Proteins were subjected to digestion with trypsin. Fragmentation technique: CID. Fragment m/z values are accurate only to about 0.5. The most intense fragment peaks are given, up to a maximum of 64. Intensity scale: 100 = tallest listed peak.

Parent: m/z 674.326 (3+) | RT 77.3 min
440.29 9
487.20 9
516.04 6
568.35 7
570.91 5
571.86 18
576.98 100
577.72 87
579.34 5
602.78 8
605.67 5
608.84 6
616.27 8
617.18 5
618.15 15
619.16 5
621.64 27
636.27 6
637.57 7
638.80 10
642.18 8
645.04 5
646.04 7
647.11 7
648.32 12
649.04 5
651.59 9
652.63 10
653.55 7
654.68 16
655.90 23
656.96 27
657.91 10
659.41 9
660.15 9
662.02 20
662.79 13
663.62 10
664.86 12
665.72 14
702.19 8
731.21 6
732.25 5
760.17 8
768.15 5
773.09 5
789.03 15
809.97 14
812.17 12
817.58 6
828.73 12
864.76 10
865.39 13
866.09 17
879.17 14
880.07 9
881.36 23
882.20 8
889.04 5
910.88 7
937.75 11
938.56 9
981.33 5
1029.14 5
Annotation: 487.20 y4; 910.88 y15^2; 881.36 b15^2
Match: SIGEEC(+57.02)IQEDELMNLLK
Match confidence: highly likely
Modified residues: carbamidomethylation on C6 | Chemical formula: C84H141N21O32S2 | Calculated monoisotopic mass: 2019.9493 Da | Explained intensity: 5% | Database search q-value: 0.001 | Neutral mass: 2019.956 Da | Order not fixed by the main ion series: S1-I2, G3-M13, N14-L15, L16-K17